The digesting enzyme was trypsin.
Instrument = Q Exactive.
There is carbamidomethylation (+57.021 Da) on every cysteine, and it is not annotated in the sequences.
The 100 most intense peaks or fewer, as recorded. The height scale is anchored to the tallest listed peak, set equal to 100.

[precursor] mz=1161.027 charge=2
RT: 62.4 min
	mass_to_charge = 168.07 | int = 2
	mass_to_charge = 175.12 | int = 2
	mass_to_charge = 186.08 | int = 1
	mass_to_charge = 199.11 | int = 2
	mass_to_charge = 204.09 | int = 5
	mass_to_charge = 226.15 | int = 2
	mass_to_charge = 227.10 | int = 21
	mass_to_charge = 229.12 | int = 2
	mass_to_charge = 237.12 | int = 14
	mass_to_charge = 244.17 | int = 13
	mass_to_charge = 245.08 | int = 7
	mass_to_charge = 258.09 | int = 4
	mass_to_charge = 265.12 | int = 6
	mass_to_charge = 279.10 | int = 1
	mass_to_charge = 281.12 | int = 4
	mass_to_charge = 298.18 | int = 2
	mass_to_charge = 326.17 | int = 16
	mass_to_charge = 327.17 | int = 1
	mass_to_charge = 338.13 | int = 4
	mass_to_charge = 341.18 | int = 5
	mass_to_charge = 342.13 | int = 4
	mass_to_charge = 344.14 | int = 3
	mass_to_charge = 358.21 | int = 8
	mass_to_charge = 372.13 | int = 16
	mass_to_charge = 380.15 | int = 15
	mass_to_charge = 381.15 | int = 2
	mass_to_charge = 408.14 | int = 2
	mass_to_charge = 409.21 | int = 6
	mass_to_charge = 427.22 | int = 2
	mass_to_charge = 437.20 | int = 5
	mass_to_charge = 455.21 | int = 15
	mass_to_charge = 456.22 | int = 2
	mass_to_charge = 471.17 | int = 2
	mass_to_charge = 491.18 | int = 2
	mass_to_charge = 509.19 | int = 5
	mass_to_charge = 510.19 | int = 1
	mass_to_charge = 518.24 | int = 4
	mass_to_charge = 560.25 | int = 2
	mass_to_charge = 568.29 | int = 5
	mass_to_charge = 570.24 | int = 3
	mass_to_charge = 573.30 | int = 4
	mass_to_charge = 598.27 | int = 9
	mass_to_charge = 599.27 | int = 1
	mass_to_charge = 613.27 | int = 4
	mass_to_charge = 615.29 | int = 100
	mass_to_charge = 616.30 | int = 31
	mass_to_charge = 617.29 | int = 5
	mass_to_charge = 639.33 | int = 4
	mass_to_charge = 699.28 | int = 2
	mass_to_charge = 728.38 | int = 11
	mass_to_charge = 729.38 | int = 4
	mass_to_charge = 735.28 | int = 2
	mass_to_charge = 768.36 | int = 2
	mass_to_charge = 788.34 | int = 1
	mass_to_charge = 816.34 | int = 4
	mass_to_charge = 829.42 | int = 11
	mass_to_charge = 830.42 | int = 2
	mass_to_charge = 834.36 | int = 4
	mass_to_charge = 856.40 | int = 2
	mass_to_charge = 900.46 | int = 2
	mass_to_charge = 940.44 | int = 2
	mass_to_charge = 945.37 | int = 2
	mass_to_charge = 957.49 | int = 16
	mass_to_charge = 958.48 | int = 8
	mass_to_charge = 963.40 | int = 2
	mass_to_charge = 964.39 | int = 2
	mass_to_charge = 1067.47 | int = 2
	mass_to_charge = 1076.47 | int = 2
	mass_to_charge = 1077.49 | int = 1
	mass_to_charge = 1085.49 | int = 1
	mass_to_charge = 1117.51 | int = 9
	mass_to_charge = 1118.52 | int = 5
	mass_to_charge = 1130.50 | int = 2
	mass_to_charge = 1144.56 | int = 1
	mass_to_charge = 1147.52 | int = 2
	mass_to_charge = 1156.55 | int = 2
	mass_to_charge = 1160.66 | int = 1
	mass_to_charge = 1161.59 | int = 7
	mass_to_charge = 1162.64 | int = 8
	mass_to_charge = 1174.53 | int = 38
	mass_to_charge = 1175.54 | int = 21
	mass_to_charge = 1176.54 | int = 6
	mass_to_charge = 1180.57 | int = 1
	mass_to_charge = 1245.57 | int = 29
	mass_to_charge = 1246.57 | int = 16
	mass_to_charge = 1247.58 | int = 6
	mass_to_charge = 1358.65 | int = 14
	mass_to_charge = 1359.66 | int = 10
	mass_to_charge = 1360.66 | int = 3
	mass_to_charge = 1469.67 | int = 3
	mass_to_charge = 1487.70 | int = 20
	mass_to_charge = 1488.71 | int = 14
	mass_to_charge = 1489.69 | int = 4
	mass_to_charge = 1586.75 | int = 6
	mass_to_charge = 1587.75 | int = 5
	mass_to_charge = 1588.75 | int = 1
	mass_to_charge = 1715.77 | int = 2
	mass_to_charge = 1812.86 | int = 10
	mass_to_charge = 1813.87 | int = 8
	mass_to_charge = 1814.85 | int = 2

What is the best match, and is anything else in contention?
TYDEPEVELAGCGATLPCNPK (near certain, 99%)

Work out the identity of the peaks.
int(EP-CO) 199.11, y2-H2O 226.15, int(EP) 227.10, int(EV) 229.12, a2 237.12, y2 244.17, int(DE) 245.08, int(PC) 258.09, b2 265.12, int(YD) 279.10, int(PEV) 326.17, int(PEV) M+1 327.17, y3-NH3 341.18, int(DEP) 342.13, y3 358.21, int(PCN) 372.13, b3 380.15, b3 M+1 381.15, int(YDE) 408.14, int(EPEV) 455.21, int(EPEV) M+1 456.22, int(DEPE) 471.17, b4-H2O 491.18, b4 509.19, b4 M+1 510.19, y4 518.24, int(PEVEL) 568.29, y5-NH3 598.27, y5-NH3 M+1 599.27, y5 615.29, y5 M+1 616.30, int(PEVELA) 639.33, y6 728.38, y6 M+1 729.38, b6 735.28, b7-H2O 816.34, y7 829.42, y7 M+1 830.42, b7 834.36, y8 900.46, y9-NH3 940.44, b8-H2O 945.37, y9 957.49, y9 M+1 958.48, b8 963.40, b9 1076.47, y10 1117.51, y10 M+1 1118.52, b10 1147.52, y11 1174.53, y11 M+1 1175.54, y11 M+2 1176.54, y12 1245.57, y12 M+1 1246.57, y12 M+2 1247.58, y13 1358.65, y13 M+1 1359.66, y13 M+2 1360.66, y14-H2O 1469.67, y14 1487.70, y14 M+1 1488.71, y15 1586.75, y15 M+1 1587.75, y15 M+2 1588.75, y17 1812.86, y17 M+1 1813.87